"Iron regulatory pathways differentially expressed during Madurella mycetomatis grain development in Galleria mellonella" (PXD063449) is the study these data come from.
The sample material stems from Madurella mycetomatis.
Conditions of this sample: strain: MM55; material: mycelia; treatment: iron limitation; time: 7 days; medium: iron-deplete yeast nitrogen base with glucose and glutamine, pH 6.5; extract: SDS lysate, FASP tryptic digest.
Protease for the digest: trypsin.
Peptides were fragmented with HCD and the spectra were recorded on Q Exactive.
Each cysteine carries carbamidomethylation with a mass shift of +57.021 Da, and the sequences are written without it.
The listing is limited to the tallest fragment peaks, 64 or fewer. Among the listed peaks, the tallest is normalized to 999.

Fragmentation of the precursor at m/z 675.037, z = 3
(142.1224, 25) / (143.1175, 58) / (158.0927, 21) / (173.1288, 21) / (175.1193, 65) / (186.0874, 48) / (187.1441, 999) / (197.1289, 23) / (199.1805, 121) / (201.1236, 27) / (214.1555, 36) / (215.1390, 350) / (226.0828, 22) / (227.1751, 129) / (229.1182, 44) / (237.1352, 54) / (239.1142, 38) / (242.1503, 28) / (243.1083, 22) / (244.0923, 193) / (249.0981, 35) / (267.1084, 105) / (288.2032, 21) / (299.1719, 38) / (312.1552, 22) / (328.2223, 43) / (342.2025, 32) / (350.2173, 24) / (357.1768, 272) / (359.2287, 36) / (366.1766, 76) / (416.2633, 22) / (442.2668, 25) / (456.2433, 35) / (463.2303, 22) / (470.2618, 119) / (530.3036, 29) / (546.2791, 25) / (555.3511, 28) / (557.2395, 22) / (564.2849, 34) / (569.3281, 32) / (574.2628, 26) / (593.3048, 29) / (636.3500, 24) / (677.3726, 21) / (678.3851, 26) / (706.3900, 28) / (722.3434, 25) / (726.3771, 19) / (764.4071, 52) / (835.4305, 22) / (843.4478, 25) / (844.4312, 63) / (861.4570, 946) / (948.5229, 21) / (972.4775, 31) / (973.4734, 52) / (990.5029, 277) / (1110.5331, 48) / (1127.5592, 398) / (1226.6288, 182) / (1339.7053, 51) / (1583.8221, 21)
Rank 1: TLLLDQIVHEPSFNQLR
P(correct): 0.99
Runners-up: none in contention
Elemental formula: C91H147N25O27 | Share of listed intensity explained: 89% | Bond coverage: 13 of 16 | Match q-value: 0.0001 | Precursor neutral mass: 2022.089 Da | Order not fixed by the main ion series: T1-L2, L4-Q6
Annotation:
(142.1224, 25) [n/a] / (143.1175, 58) [n/a] / (158.0927, 21) [y1-NH3] / (173.1288, 21) [n/a] / (175.1193, 65) [y1] / (186.0874, 48) [n/a] / (187.1441, 999) [a2] / (197.1289, 23) [b2-H2O] / (199.1805, 121) [LL-CO internal] / (201.1236, 27) [LD-CO internal] / (214.1555, 36) [QI-CO internal] / (215.1390, 350) [b2] / (226.0828, 22) [n/a] / (227.1751, 129) [LL internal] / (229.1182, 44) [LD internal] / (237.1352, 54) [VH internal] / (239.1142, 38) [HE-CO internal] / (242.1503, 28) [QI internal] / (243.1083, 22) [NQ internal] / (244.0923, 193) [DQ internal] / (249.0981, 35) [HE-H2O internal] / (267.1084, 105) [HE internal] / (288.2032, 21) [y2] / (299.1719, 38) [n/a] / (312.1552, 22) [n/a] / (328.2223, 43) [b3] / (342.2025, 32) [LLD internal] / (350.2173, 24) [IVH internal] / (357.1768, 272) [LDQ internal] / (359.2287, 36) [n/a] / (366.1766, 76) [VHE internal] / (416.2633, 22) [y3] / (442.2668, 25) [n/a] / (456.2433, 35) [DQIV internal] / (463.2303, 22) [VHEP internal] / (470.2618, 119) [LLDQ internal] / (530.3036, 29) [y4] / (546.2791, 25) [n/a] / (555.3511, 28) [n/a] / (557.2395, 22) [n/a] / (564.2849, 34) [y9^2] / (569.3281, 32) [n/a] / (574.2628, 26) [PSFNQ internal] / (593.3048, 29) [n/a] / (636.3500, 24) [n/a] / (677.3726, 21) [y5] / (678.3851, 26) [n/a] / (706.3900, 28) [n/a] / (722.3434, 25) [n/a] / (726.3771, 19) [n/a] / (764.4071, 52) [y6] / (835.4305, 22) [n/a] / (843.4478, 25) [y7-H2O] / (844.4312, 63) [y7-NH3] / (861.4570, 946) [y7] / (948.5229, 21) [n/a] / (972.4775, 31) [n/a] / (973.4734, 52) [y8-NH3] / (990.5029, 277) [y8] / (1110.5331, 48) [y9-NH3] / (1127.5592, 398) [y9] / (1226.6288, 182) [y10] / (1339.7053, 51) [y11] / (1583.8221, 21) [n/a]